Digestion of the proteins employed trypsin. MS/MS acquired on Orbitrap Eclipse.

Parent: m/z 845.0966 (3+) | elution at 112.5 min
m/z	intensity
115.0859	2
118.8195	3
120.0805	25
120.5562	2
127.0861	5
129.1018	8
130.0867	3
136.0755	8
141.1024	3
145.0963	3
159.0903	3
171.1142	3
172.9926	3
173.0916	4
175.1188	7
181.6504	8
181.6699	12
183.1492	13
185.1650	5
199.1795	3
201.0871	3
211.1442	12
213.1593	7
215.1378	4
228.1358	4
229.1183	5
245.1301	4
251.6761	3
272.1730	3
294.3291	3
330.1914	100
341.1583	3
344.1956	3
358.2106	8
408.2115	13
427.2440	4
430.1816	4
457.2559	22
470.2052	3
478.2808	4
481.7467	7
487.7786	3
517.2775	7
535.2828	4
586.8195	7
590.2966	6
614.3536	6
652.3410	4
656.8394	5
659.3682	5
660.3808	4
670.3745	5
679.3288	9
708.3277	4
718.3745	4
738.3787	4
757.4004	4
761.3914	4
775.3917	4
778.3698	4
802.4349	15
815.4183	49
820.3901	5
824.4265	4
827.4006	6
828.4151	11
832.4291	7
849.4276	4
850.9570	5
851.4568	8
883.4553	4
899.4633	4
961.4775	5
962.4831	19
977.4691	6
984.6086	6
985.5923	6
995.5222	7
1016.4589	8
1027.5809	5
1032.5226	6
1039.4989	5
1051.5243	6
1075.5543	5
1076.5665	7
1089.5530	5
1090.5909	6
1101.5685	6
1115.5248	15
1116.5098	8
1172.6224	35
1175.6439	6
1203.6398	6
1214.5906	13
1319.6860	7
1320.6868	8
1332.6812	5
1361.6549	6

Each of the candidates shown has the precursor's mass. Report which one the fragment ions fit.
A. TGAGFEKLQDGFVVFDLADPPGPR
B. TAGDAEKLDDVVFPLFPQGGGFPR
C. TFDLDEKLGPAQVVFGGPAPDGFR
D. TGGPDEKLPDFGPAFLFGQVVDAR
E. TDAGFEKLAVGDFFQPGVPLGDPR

B
Count the b and y ions that match: 2 for A, 17 for B, 4 for C, 4 for D and 4 for E.

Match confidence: 99%
Marked peaks:
Imm-F 120.0805
a2 145.0963
b2 173.0916
y1 175.1188
y2 272.1730
internal VFP 344.1956
internal FPL 358.2106
y8^2 408.2115
y9^2 481.7467
y11^2 586.8195
y6 590.2966
y7 718.3745
y8 815.4183
b17-H2O^2 899.4633
y9 962.4831
b10 1016.4589
y10 1075.5543
y10 iso1 1076.5665
b11 1115.5248
y11 1172.6224
b12 1214.5906
y12 1319.6860
y12 iso1 1320.6868
b13 1361.6549